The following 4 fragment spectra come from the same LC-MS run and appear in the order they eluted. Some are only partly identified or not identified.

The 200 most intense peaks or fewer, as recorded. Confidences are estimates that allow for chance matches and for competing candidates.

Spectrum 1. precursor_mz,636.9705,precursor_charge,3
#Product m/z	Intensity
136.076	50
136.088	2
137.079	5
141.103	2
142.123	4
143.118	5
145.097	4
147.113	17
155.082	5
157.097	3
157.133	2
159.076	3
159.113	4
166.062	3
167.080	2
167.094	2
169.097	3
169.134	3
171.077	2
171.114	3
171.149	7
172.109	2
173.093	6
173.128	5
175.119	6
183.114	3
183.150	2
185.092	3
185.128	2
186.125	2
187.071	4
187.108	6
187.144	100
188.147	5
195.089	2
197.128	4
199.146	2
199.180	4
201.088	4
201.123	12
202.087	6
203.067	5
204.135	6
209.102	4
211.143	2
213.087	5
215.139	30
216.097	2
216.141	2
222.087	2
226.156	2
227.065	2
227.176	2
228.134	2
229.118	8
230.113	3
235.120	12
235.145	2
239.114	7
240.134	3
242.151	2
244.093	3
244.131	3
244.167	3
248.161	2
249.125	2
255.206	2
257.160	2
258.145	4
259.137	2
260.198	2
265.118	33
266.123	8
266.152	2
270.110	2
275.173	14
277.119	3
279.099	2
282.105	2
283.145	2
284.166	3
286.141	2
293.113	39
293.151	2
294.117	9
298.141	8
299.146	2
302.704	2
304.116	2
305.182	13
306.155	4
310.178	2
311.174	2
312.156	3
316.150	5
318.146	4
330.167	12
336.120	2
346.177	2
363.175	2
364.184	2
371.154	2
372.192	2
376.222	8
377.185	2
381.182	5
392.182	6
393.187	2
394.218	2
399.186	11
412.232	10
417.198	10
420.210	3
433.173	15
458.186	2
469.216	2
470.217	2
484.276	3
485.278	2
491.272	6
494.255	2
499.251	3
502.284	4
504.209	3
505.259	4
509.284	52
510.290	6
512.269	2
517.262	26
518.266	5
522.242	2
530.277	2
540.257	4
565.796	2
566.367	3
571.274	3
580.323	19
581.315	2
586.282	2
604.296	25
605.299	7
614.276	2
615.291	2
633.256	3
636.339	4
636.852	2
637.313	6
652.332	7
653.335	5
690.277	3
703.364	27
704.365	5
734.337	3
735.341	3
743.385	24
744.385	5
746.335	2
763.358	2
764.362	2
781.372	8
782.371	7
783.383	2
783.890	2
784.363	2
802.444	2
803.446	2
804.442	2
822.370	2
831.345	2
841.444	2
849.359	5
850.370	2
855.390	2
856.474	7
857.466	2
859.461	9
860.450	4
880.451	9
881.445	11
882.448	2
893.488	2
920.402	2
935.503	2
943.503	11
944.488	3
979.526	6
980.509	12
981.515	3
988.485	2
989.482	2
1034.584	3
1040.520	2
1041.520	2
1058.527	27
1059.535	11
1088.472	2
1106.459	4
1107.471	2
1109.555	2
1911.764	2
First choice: LTDSPGYDAEGVVSPDGTK with an M+1 precursor
Assignment confidence: 99%
Runners-up: none found
Matched peaks: 136.076 immonium Y | 137.079 immonium Y 13C | 147.113 y1 | 187.144 a2 | 188.147 a2 13C | 197.128 b2-H2O | 215.139 b2 | 216.141 b2 13C | 248.161 y2 | 259.137 y5++ | 270.110 internal-PDG | 286.141 internal-EGV | 304.116 internal-TDS | 305.182 y3 | 312.156 b3-H2O | 318.146 internal-PGY | 330.167 b3 | 336.120 internal-GYD | 371.154 internal-PDGT | 399.186 b4-H2O | 417.198 b4 | 420.210 y4 | 433.173 internal-PGYD | 499.251 y5-H2O | 504.209 internal-PGYDA | 517.262 y5 | 518.266 y5 13C | 571.274 b6 | 586.282 y6-H2O | 604.296 y6 | 605.299 y6 13C | 633.256 internal-PGYDAE | 703.364 y7 | 704.365 y7 13C | 734.337 b7 | 735.341 b7 13C | 841.444 y9-H2O | 849.359 b8 | 859.461 y9 | 920.402 b9 | 1106.459 b11 | 1107.471 b11 13C

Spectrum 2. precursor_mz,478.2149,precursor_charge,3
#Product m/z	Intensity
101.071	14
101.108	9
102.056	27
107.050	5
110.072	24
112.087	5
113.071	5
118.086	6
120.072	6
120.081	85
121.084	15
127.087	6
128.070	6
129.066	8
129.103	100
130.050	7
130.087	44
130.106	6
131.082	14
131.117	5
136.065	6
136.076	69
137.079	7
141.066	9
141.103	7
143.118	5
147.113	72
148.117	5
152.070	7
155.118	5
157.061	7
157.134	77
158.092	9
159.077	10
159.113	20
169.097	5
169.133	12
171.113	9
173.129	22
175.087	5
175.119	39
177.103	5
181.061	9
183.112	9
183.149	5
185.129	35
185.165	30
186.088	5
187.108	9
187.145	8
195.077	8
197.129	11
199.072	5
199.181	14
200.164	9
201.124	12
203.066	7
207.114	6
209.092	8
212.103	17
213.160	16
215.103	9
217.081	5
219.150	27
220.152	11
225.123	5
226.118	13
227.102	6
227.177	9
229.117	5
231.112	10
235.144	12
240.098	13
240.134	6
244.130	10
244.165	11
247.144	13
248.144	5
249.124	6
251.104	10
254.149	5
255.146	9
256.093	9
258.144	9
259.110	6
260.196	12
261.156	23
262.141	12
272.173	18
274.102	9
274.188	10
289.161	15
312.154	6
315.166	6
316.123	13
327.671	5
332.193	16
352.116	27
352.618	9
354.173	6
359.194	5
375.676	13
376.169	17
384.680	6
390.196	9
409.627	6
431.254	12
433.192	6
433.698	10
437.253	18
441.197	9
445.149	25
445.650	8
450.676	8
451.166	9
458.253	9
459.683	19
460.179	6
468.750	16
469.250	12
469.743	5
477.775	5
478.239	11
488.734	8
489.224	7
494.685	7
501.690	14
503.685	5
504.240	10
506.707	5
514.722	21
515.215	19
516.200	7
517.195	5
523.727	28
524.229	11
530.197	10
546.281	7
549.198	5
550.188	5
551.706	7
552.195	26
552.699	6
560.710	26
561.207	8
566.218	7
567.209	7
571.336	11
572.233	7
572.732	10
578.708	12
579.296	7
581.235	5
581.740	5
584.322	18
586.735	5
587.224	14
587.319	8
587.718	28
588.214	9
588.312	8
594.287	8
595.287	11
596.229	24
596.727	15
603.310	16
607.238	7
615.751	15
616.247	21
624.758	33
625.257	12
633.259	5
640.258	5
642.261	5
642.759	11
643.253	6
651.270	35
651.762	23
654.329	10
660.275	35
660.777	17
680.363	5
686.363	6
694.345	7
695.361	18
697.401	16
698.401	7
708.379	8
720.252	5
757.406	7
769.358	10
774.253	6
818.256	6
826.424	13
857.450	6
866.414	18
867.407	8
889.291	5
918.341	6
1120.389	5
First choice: LASDYDALDVANK + a calcium ion in place of two protons (+37.947 Da) (site open)
Assignment confidence: 90%
Runners-up: none found
Matched peaks: 101.108 immonium K | 129.103 y1-H2O | 130.087 y1-NH3 | 130.106 y1-H2O 13C | 131.082 y2++ | 136.076 immonium Y | 137.079 immonium Y 13C | 147.113 y1 | 148.117 y1 13C | 157.134 a2 | 185.129 b2 | 244.130 y2-NH3 | 244.165 a3 | 254.149 b3-H2O | 256.093 internal-ASD-H2O | 261.156 y2 | 274.102 internal-ASD | 315.166 y3-NH3 | 332.193 y3 | 433.192 y8-H2O++ | 514.722 y9-H2O++ | 515.215 y9-NH3++ | 523.727 y9++ | 524.229 y9++ 13C | 572.233 y10-H2O++ | 572.732 y10-NH3++ | 581.235 y10++ | 581.740 y10++ 13C | 615.751 y11-H2O++ | 616.247 y11-NH3++ | 624.758 y11++ | 625.257 y11++ 13C | 651.270 y12-H2O++ | 651.762 y12-NH3++ | 660.275 y12++ | 660.777 y12++ 13C

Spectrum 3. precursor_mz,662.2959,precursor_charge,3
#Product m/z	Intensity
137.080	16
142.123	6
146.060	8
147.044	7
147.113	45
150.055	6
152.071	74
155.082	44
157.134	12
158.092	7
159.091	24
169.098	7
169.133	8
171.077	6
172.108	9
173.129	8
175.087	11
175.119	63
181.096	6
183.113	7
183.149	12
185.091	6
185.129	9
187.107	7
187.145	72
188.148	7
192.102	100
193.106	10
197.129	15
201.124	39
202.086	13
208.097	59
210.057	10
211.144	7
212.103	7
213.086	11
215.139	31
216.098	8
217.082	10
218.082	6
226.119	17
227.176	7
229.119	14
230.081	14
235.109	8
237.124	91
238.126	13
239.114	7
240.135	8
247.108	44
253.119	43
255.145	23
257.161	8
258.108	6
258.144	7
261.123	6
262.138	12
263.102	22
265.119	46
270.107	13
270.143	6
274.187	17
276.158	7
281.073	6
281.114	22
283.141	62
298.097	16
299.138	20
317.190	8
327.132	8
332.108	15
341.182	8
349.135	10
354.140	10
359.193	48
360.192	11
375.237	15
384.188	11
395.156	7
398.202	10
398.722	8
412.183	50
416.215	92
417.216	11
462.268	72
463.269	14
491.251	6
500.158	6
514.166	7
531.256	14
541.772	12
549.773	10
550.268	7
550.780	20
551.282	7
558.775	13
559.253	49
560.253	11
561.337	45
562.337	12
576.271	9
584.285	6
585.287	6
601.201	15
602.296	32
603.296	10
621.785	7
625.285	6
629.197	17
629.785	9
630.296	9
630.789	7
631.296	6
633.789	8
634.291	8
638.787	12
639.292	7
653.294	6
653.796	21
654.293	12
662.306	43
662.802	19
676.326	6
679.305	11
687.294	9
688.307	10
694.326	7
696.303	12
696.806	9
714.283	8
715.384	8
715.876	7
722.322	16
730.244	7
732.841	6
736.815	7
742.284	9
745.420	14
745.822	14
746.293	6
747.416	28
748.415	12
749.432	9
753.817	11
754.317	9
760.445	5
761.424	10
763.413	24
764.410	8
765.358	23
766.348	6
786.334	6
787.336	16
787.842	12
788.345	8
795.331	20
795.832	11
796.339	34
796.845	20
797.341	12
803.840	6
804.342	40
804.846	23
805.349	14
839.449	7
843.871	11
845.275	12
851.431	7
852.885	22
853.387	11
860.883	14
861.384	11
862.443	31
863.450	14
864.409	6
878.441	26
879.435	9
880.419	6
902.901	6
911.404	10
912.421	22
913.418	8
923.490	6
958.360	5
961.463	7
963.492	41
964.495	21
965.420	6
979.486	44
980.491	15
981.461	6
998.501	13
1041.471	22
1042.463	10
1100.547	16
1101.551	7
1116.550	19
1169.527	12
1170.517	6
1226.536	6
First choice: YTITDDC(cam)HTDW(ox)VSTVR
Assignment confidence: 50%
Runners-up: YTITDDC(cam)H(ox)TDWVSTVR, 20%
The doubt is over which residue is modified.
Matched peaks, assuming the first: 158.092 y1-NH3 | 159.091 immonium W | 175.119 y1 | 237.124 a2 | 238.126 a2 13C | 247.108 b2-H2O | 257.161 y2-NH3 | 265.119 b2 | 274.187 y2 | 332.108 internal-TDD | 354.140 internal-HTD | 360.192 b3-H2O | 375.237 y3 | 462.268 y4 | 463.269 y4 13C | 549.773 y9-H2O++ | 558.775 y9++ | 561.337 y5 | 562.337 y5 13C | 576.271 b5-H2O | 629.785 y10-H2O++ | 638.787 y10++ | 639.292 y10++ 13C | 687.294 y11-H2O++ | 696.303 y11++ | 696.806 y11++ 13C | 753.817 y12++ | 754.317 y12++ 13C | 763.413 y6 | 764.410 y6 13C | 795.331 y13-H2O++ | 795.832 y13-H2O++ 13C | 804.342 y13++ | 804.846 y13++ 13C | 805.349 y13++ 13C2 | 860.883 y14++ | 861.384 y14++ 13C | 878.441 y7 | 902.901 y15-NH3++ | 911.404 y15++ | 961.463 y8-H2O | 979.486 y8 | 980.491 y8 13C | 1116.550 y9

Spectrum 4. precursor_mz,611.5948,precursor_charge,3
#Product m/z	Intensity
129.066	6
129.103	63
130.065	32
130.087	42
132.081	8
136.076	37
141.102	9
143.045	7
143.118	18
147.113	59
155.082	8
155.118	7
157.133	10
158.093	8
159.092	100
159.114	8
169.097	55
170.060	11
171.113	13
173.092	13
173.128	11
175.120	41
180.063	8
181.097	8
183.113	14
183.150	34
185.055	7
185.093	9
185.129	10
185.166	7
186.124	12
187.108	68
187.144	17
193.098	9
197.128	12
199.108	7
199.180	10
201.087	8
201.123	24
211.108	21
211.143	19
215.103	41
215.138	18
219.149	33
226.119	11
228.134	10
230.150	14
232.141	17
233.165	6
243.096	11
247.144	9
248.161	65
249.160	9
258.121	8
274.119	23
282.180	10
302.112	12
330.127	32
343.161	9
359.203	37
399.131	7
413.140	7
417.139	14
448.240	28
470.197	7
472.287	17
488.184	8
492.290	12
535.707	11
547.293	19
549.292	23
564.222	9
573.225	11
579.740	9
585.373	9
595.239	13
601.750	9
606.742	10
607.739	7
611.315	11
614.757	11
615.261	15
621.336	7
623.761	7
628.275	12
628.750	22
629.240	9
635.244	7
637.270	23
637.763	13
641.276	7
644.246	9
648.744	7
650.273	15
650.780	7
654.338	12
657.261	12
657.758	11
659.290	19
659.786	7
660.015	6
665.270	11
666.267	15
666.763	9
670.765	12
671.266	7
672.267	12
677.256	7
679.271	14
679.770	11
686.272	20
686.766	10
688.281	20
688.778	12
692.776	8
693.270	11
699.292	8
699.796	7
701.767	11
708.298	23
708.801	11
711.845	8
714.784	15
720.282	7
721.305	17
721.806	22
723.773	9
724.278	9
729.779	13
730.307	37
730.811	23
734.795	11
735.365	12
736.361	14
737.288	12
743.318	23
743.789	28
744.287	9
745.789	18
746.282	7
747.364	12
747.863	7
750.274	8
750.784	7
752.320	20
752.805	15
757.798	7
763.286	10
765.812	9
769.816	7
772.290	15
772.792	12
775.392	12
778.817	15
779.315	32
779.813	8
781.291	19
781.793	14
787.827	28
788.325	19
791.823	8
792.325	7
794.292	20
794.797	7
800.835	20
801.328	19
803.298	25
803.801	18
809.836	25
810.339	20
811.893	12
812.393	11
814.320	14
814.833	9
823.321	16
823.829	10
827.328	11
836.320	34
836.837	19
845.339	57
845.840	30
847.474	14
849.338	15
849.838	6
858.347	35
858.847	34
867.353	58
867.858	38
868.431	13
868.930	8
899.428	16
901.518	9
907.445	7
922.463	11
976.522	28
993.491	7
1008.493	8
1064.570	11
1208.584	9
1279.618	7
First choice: VDDWAAETATWTAETK and a calcium ion in place of two protons (+37.947 Da), position not fixed by the fragments
Assignment confidence: 90%
Runners-up: none found
Matched peaks: 129.103 y1-H2O | 130.087 y1-NH3 | 147.113 y1 | 159.092 immonium W | 187.108 a2 | 215.103 b2 | 230.150 y2-H2O | 248.161 y2 | 330.127 b3 | 417.139 internal-DDW | 448.240 y4 | 549.292 y5 | 579.740 y10-NH3++ | 614.757 y11-H2O++ | 615.261 y11-NH3++ | 623.761 y11++ | 650.273 y12-H2O++ | 650.780 y12-H2O++ 13C | 659.290 y12++ | 659.786 y12++ 13C | 735.365 y6 | 743.318 y13-H2O++ | 752.320 y13++ | 800.835 y14-H2O++ | 809.836 y14++ | 810.339 y14++ 13C | 858.347 y15-H2O++ | 858.847 y15-H2O++ 13C | 867.353 y15++ | 867.858 y15++ 13C | 907.445 y8 | 1008.493 y9

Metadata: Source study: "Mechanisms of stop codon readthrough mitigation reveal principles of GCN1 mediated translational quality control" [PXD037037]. Species listed for the study: Caenorhabditis elegans and Homo sapiens. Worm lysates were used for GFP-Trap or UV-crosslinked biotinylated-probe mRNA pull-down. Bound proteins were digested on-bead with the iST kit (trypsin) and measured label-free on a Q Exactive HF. The protease here was trypsin. Note that the data were acquired on Q Exactive HF with HCD fragmentation.